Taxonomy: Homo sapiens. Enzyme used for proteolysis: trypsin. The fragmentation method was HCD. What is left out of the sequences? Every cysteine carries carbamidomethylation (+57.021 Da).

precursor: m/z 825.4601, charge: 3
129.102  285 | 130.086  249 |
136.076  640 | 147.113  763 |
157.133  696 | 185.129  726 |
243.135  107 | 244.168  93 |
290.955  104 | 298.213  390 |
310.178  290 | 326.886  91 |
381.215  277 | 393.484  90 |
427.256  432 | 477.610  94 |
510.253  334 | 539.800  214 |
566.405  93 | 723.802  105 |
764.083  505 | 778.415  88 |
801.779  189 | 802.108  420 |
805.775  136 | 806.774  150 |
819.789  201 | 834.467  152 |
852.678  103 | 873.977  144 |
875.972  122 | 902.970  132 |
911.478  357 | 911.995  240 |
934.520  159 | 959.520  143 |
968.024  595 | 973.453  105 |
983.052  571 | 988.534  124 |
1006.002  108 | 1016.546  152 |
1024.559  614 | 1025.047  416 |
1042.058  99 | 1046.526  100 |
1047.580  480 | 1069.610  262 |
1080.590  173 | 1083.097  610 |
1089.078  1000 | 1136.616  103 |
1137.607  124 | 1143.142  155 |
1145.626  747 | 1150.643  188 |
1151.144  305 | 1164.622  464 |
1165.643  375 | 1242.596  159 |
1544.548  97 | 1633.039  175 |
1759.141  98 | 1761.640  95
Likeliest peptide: ALIEILATRTNAEIRAIN[Deamidated]EAYK
Estimated probability: 0.95
Molecular formula: C109H184N30O35
Theoretical neutral mass: 2473.3540 Da
Measured neutral mass: 2473.358 Da
Stretches of unproven order: T8-E13, I14-N18
Annotated peaks:
ion	m/z
y1	147.113
y2	310.178
y3	381.215
y4	510.253
y9^2	539.800
y15^2	875.972
y16^2	911.478
y17^2	968.024
y18^2	1024.559
y19^2	1089.078
y20^2	1145.626
y20^3	764.083
y21^3	801.779
b2	185.129
b3	298.213
b4	427.256
b18^2	983.052
b19^2	1047.580
b20^2	1083.097
b21^2	1164.622
y1-H2O	129.102
y1-NH3	130.086
y16-NH3^2	902.970
y17-NH3^2	959.520
y19-NH3^2	1080.590
y20-H2O^2	1136.616
a2	157.133
prec-NH3^3	819.789
IE internal	243.135
Imm-Y	136.076
y21^3 iso1	802.108